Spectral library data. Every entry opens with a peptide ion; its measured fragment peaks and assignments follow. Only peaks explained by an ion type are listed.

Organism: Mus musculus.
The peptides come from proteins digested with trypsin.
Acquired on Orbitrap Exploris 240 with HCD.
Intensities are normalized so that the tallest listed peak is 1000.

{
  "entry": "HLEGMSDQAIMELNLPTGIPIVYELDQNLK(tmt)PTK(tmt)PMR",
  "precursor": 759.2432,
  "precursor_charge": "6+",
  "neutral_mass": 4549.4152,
  "mz": [110.071,136.075,143.118,171.113,175.118,181.097,183.149,199.107,200.139,203.066,211.144,223.155,228.134,230.169,233.095,235.144,238.118,244.092,251.150,256.129,261.090,263.138,293.113,310.213,331.124,339.166,341.218,357.176,369.212,374.174,380.192,403.212,437.213,449.689,479.787,485.207,488.216,541.750,557.676,568.254,602.318,633.713,655.285,658.418,671.791,676.726,731.081,764.102,770.312,827.498,834.148,836.010,841.893,893.524,898.368,941.415,941.549,950.063,958.570,969.407,1014.585,1082.491,1087.604,1096.119,1137.143,1145.652,1202.196,1250.721,1342.577],
  "intensity": [441,932,88,114,198,117,1000,234,197,110,766,148,244,354,135,156,370,172,145,558,304,107,103,233,95,156,680,201,278,161,111,128,152,123,146,258,166,175,172,427,109,276,161,105,110,174,519,566,314,126,771,360,101,213,352,113,143,335,410,854,317,438,103,716,100,496,134,852,125],
  "ion": ["H immonium","Y immonium","int. GI-CO","int. GI","y1","int. PT-H2O","int. LP-CO","int. PT","int. LN-CO","int. SD","int. LP","a2","int. LN","tag ion","int. ME-CO","int. VY-CO","int. PTG-H2O","int. DQ","b2","int. PTG","int. ME","int. VY","int. YE","int. PIV","int. SDQ","int. ELN-H2O","int. LNL","int. ELN","int. LPTG","int. IME","b3","y3","b4","b8^2+","y6^2+","b9^2+","int. MELN","b10^2+","y10^3+","b5","int. PIVYE","y12^3+","b6","y7^2+","b12^2+","y13^3+","y14^3+","y15^3+","b7","y10-NH3^2+","y17^3+","y10^2+","b15^2+","y11^2+","b8","a9","y6-NH3","y12^2+","y6","b9","y13^2+","b10","y14-NH3^2+","y14^2+","y15-NH3^2+","y15^2+","y16^2+","y17^2+","b12"]
}
Probability correct: 0.99

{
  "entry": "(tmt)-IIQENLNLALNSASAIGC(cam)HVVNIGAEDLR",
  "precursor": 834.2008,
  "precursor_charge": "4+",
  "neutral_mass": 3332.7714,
  "mz": [110.071,133.043,175.119,230.170,288.203,315.259,343.254,456.337,584.396,660.330,713.439,809.471,827.481,855.930,887.458,934.968,935.465,940.564,986.524,1054.609,1085.595,1222.653,1238.732,1439.708,1552.791],
  "intensity": [296,93,194,1000,612,93,258,324,362,358,391,93,627,147,230,87,135,212,423,326,165,156,92,243,121],
  "ion": ["H immonium","C(cam) immonium","y1","tag ion","y2","a1","b1","b2","b3","y6","b4","b5-H2O","b5","y16^2+","y8","y18^2+","y18^2+ isotope","b6","y9","b7","y10","y11","b9","y13","y14"]
}
Probability correct: 0.99

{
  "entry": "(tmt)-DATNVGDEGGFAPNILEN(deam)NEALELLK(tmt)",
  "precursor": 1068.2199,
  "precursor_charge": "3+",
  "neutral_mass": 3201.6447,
  "mz": [120.081,169.097,184.108,200.139,201.087,212.103,228.134,230.077,230.170,243.134,245.077,283.140,302.098,325.187,341.109,345.197,359.120,376.275,396.224,416.234,430.156,438.270,489.359,517.281,567.313,602.443,603.329,631.324,702.398,713.475,730.393,731.485,787.415,844.569,902.441,915.607,1003.491,1026.640,1031.483,1044.650,1088.502,1117.532,1127.514,1141.673,1145.527,1158.693,1256.690,1264.599,1273.719,1274.588,1275.583,1292.594,1335.636,1346.613,1363.632,1384.750,1402.761,1497.838,1515.846,1516.849,1574.732,1575.734,1840.021],
  "intensity": [803,43,125,37,41,1000,39,52,464,70,46,70,87,565,80,114,138,816,52,77,50,95,474,153,94,456,37,502,191,68,613,445,191,302,604,331,41,41,266,203,127,37,38,44,569,253,60,300,344,54,71,517,105,63,603,82,272,38,172,179,57,62,45],
  "ion": ["F immonium","int. AP","int. PN-CO","int. NI-CO","int. EA","int. PN","int. NI","int. N(deam)N","tag ion","int. LE","int. DE","int. APN","int. GDE","int. PNI","int. EN(deam)N-H2O","b1","int. EN(deam)N","y1","int. APNI","b2","int. N(deam)NEA","int. PNIL","y2","b3","int. PNILE","y3","a4","b4","a5","y4-H2O","b5","y4","b6","y5","b7","y6","a8","y7-H2O","b8","y7","b9","a10","b10-H2O","y8-NH3","b10","y8","y9-NH3","a11","y9","b11-H2O","b11-H2O isotope","b11","a12","b12-NH3","b12","y10-H2O","y10","y11-H2O","y11","y11 isotope","b14","b14 isotope","y14"]
}
Probability correct: 0.98

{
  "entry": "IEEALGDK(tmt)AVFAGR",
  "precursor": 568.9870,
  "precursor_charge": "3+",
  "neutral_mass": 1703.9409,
  "mz": [112.087,120.081,157.133,158.092,173.092,175.119,183.076,185.128,201.087,215.114,215.139,230.169,231.097,232.140,241.082,243.134,259.092,286.151,303.177,312.118,330.129,372.176,429.302,433.218,443.213,450.245,489.307,530.312,546.820,549.313,575.332,601.350,620.350,631.874,643.398,667.392,722.908,723.409,731.913,787.430,796.434,977.610,1092.637,1149.654],
  "intensity": [37,71,33,69,45,204,34,22,84,29,716,269,49,48,51,575,110,57,83,76,140,147,31,55,71,209,601,111,101,131,1000,106,137,521,36,570,102,148,768,103,463,28,23,54],
  "ion": ["R-NH3 immonium","F immonium","int. AL-CO","y1-NH3","int. EA-CO","y1","int. EA-H2O","int. AL","int. EA","y2-NH3","a2","tag ion","int. EE-CO","y2","int. EE-H2O","b2","int. EE","y3-NH3","y3","int. EEA-H2O","int. EEA","b3","int. K(tmt)A","y4-NH3","b4","y4","y7^2+","int. GDK(tmt)","y8^2+","y5","y9^2+","int. GDK(tmt)A","y6","y10^2+","int. LGDK(tmt)","y11^2+","y12-H2O^2+","y12-H2O^2+ isotope","y12^2+","y13-H2O^2+","y13^2+","y7","y8","y9"]
}
Probability correct: 0.99

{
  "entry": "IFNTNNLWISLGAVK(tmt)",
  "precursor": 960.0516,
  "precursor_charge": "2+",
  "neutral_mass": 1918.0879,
  "mz": [120.081,159.092,230.169,233.165,261.160,341.218,342.177,375.203,376.276,414.211,475.346,546.382,603.403,687.309,716.487,803.518,916.602,1102.684],
  "intensity": [751,113,895,117,85,101,108,100,1000,138,436,173,573,131,232,789,380,269],
  "ion": ["F immonium","W immonium","tag ion","a2","b2","int. LGAV","int. NNL","b3","y1","int. NLW","y2","y3","y4","b6-NH3","y5","y6","y7","y8"]
}
Probability correct: 0.99